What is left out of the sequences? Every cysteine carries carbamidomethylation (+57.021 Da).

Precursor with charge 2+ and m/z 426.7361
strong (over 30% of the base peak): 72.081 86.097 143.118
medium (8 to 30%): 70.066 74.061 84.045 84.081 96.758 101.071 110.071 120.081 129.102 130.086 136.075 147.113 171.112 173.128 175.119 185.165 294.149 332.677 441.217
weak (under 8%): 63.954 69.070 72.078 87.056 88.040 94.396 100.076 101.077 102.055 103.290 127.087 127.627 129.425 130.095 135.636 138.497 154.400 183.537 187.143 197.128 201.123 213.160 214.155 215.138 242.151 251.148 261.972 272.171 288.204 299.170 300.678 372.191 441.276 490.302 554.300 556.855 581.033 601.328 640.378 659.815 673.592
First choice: AVQIFM[Oxidation]K
Estimated confidence: 50%
Also possible: AVQLFM[Oxidation]K [50%]
The I/L forms fit the peaks equally well.
Identified fragments, assuming the first: a2 (143.118), immonium L/I (86.097), immonium V (72.081), immonium F (120.081), y1-H2O (129.102), b2 (171.112), immonium K-NH3 (84.081), y1 (147.113), immonium Q (101.071), immonium Q-NH3 (84.045), y1-NH3 (130.086), y3 (441.217), y2 (294.149), y4 (554.300), y4-CH4SO (490.302), internal-QI (242.151), internal-QI-CO (214.155), b3 (299.170)

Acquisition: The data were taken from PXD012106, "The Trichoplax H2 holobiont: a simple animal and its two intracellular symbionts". The sample was sourced from Trichoplax sp. H2. Conditions of this sample: material: whole animals. Proteins were digested with trypsin. Acquired on Q Exactive with HCD.